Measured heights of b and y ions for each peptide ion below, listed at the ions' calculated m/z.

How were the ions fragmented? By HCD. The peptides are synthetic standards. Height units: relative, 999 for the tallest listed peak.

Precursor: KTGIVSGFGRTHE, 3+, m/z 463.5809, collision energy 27
148.060;163 = y1
230.150;61 = b2
285.119;41 = y2
300.148;20 = y5²⁺
373.683;71 = y6²⁺
386.167;31 = y3
400.255;92 = b4
402.193;112 = y7²⁺
445.709;265 = y8²⁺
495.244;336 = y9²⁺
499.324;61 = b5
542.268;10 = y4
551.786;82 = y10²⁺
552.812;41 = b11²⁺
580.296;632 = y11²⁺
586.356;20 = b6
599.290;194 = y5
621.341;184 = b12²⁺
630.820;999 = y12²⁺
643.377;71 = b7
746.358;71 = y6
803.379;214 = y7
890.411;387 = y8
989.480;122 = y9

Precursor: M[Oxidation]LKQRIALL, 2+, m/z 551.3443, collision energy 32
132.102;150 = y1
245.186;250 = y2
261.127;200 = b2
316.223;10 = y3
337.194;210 = b5²⁺
357.237;20 = y6²⁺
389.222;30 = b3
393.736;160 = b6²⁺
421.285;280 = y7²⁺
429.255;809 = b7²⁺
477.827;110 = y8²⁺
485.797;500 = b8²⁺
517.280;30 = b4
585.408;220 = y5
673.381;60 = b5
713.467;899 = y6
786.465;70 = b6
841.562;999 = y7
857.503;250 = b7
954.646;180 = y8
970.587;80 = b8

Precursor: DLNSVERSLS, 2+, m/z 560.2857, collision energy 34
106.050;166 = y1
219.134;83 = y2
229.118;583 = b2
343.161;194 = b3
430.193;139 = b4
451.222;28 = b8²⁺
462.267;250 = y4
591.310;888 = y5
690.378;666 = y6
777.410;888 = y7
814.405;83 = b7
891.453;999 = y8
901.437;222 = b8
1014.521;83 = b9

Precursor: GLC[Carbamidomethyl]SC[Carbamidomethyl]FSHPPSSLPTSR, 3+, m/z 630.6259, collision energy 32
171.113;140 = b2
175.119;40 = y1
230.629;40 = y4²⁺
331.143;100 = b3
422.730;60 = y8²⁺
460.251;230 = y4
471.256;470 = y9²⁺
539.786;90 = y10²⁺
573.336;10 = y5
583.302;60 = y11²⁺
656.836;100 = y12²⁺
660.367;50 = y6
736.851;250 = y13²⁺
747.400;50 = y7
780.367;500 = y14²⁺
844.452;260 = y8
860.383;490 = y15²⁺
941.505;999 = y9
1078.564;40 = y10
1165.596;40 = y11

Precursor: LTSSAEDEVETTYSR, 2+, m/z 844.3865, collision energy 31
175.119;100 = y1
215.139;360 = b2
262.151;170 = y2
389.203;30 = b4
425.214;190 = y3
460.240;50 = b5
526.262;270 = y4
589.283;40 = b6
627.310;539 = y5
650.289;10 = y11²⁺
704.310;30 = b7
756.352;929 = y6
833.352;30 = b8
855.421;699 = y7
984.463;539 = y8
1099.490;999 = y9
1228.533;929 = y10
1263.559;10 = b12
1299.570;519 = y11
1386.602;360 = y12
1473.634;609 = y13
1574.682;70 = y14